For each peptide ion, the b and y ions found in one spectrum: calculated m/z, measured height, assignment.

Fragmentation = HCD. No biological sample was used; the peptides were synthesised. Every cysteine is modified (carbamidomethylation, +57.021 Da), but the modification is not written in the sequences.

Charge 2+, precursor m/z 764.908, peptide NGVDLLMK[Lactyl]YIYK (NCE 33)
136.074	100	Y immonium
147.113	65	y1
310.176	15	y2
586.324	13	y4
743.376	14	b7
786.440	16	y5
917.480	16	y6
1030.564	22	y7
1143.648	12	y8
1258.675	16	y9

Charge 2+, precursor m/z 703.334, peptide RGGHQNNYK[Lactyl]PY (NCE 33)
182.081	2	y1
214.130	1	b2
268.638	1	b5++
271.151	1	b3
279.134	100	y2
325.660	2	b6++
382.681	25	b7++
408.210	5	b4
464.213	14	b8++
479.250	7	y3
536.269	5	b5
564.271	12	b9++
650.312	4	b6
764.355	9	b7
927.418	36	b8
1127.534	64	b9

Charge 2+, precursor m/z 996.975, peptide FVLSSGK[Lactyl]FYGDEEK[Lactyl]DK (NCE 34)
147.113	68	y1
247.144	100	b2
262.140	24	y2
360.228	18	b3
462.256	47	y3
591.298	33	y4
720.341	43	y5
730.333	7	y11++
835.368	23	y6
892.389	94	y7
1055.453	92	y8
1202.521	92	y9
1402.637	15	y10
1402.652	15	b12
1459.659	48	y11
1546.691	26	y12
1633.723	45	y13
1746.807	11	y14

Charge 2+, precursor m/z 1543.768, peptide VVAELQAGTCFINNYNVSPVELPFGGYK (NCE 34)
147.113	4	y1
199.144	9	b2
270.181	10	b3
310.176	2	y2
367.198	5	y3
399.224	10	b4
424.219	22	y4
512.308	5	b5
571.287	8	y5
640.366	5	b6
668.340	100	y6
711.404	5	b7
768.425	3	b8
781.424	27	y7
869.473	3	b9
910.467	13	y8
1009.535	3	y9
1029.503	3	b10
1106.588	34	y10
1193.620	23	y11
1292.688	6	y12
1406.731	6	y13
1569.795	3	y14
1683.838	3	y15
1797.881	4	y16

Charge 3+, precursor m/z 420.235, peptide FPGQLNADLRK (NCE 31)
147.113	50	y1
208.653	18	y3++
245.128	13	b2
266.166	4	y4++
301.685	12	y5++
302.150	6	b3
415.248	12	y7++
416.298	49	y3
430.208	29	b4
507.788	48	y9++
531.325	31	y4
543.293	5	b5
556.315	100	y10++
602.362	35	y5
716.405	35	y6
829.489	19	y7
843.400	1	b8
957.548	5	y8
1014.569	8	y9

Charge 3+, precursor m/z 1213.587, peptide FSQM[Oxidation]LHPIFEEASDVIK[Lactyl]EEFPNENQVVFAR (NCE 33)
175.119	9	y1
235.108	1	b2
246.156	7	y2
363.166	1	b3
393.224	22	y3
492.293	13	y4
510.202	2	b4
559.279	1	b9++
587.304	9	y10++
591.361	7	y5
623.286	1	b5
623.800	1	b10++
660.838	5	y11++
688.321	5	b11++
719.420	4	y6
723.840	4	b12++
725.360	1	y12++
760.345	9	b6
767.356	1	b13++
824.869	12	b14++
833.463	11	y7
857.397	1	b7
874.403	3	b15++
962.505	6	y8
970.482	6	b8
1053.529	1	y17++
1076.548	9	y9
1095.525	1	b18++
1117.550	4	b9
1173.601	100	y10
1246.593	4	b10
1320.670	29	y11
1375.635	4	b11
1446.672	3	b12
1449.712	14	y12
1533.704	1	b13
1578.755	14	y13
1648.731	5	b14
1747.800	5	b15
1778.871	7	y14
1860.884	4	b16
1891.955	1	y15

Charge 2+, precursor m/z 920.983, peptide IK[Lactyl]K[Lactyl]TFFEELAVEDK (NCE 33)
147.113	48	y1
262.140	33	y2
314.207	100	b2
391.182	29	y3
490.251	44	y4
514.324	32	b3
561.288	46	y5
615.371	7	b4
674.372	19	y6
803.415	13	y7
932.457	24	y8
1079.526	40	y9
1226.594	39	y10
1327.642	68	y11
1527.758	50	y12

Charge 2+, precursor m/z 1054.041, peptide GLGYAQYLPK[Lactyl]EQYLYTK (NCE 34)
147.113	12	y1
171.113	11	b2
228.134	17	b3
248.160	9	y2
391.198	7	b4
411.224	15	y3
462.235	7	b5
524.308	11	y4
590.293	5	b6
687.371	11	y5
753.357	5	b7
815.430	15	y6
944.472	12	y7
1144.589	6	y8
1241.641	100	y9
1354.725	24	y10
1517.789	12	y11
1645.847	5	y12
1716.884	6	y13

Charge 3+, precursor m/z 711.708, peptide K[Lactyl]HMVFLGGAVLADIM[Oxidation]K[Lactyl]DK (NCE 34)
147.113	21	y1
235.115	5	b3++
262.140	13	y2
338.182	15	b2
361.691	5	y5++
443.236	9	b7++
462.256	26	y3
469.223	11	b3
471.747	25	b8++
507.265	10	b9++
568.291	11	b4
609.291	19	y4
715.360	22	b5
722.375	24	y5
828.444	16	b6
837.402	43	y6
885.465	6	b7
908.439	55	y7
942.487	45	b8
1013.524	100	b9
1021.523	36	y8
1112.592	27	b10
1120.592	5	y9

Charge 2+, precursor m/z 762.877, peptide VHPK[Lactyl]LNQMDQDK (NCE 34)
147.113	11	y1
237.135	87	b2
262.140	7	y2
334.187	1	b3
390.198	6	y3
445.248	1	b7++
505.225	7	y4
534.303	2	b4
596.287	1	y9++
636.266	6	y5
644.814	38	y10++
647.388	3	b5
713.343	6	y11++
761.430	1	b6
764.324	5	y6
878.367	18	y7
889.489	3	b7
991.451	23	y8
1020.530	1	b8
1135.556	2	b9
1191.567	11	y9
1288.620	100	y10
1378.642	1	b11

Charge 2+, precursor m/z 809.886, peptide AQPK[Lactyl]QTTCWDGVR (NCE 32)
175.119	26	y1
200.103	100	b2
274.187	3	y2
297.156	2	b3
331.209	94	y3
446.236	13	y4
497.272	5	b4
625.330	3	b5
632.315	17	y5
644.785	1	b10++
673.296	8	b11++
726.378	2	b6
774.367	1	y12++
827.426	1	b7